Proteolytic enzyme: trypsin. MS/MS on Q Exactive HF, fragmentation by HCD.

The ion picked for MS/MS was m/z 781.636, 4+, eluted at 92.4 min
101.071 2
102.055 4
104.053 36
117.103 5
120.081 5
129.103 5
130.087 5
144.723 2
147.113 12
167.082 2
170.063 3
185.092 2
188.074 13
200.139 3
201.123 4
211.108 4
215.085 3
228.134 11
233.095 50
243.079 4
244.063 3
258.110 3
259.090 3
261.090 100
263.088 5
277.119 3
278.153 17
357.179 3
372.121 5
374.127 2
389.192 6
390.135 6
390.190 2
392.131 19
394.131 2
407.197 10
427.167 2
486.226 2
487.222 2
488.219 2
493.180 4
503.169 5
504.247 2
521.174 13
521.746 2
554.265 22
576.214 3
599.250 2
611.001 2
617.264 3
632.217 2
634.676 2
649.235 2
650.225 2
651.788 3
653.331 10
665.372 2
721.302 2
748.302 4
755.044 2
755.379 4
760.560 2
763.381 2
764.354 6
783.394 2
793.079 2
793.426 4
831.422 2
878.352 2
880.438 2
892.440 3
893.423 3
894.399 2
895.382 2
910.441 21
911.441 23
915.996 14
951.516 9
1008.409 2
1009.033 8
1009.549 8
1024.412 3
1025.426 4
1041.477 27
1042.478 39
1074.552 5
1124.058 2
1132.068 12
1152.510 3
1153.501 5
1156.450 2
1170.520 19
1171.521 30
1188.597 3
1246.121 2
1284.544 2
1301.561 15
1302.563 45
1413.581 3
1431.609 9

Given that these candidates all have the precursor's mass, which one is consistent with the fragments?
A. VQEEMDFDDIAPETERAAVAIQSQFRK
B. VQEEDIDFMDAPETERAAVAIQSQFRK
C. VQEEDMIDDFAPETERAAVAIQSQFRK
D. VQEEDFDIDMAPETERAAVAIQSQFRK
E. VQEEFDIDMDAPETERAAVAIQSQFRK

Best fit: E
The b and y ions that match come to 11 for A, 12 for B, 10 for C, 13 for D and 17 for E.

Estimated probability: 99%
Fragment matches:
147.113,y1
665.372,y5
793.426,y6
915.996,y16++
611.001,y16+++
951.516,y17++
634.676,y17+++
1009.033,y18++
1074.552,y19++
1132.068,y20++
755.044,y20+++
1188.597,y21++
1246.121,y22++
228.134,b2
357.179,b3
486.226,b4
748.302,b6
129.103,y1-H2O
130.087,y1-NH3
211.108,b2-NH3
200.139,a2
101.071,immonium Q
102.055,immonium E
104.053,immonium M
120.081,immonium F
755.379,y20+++ isotope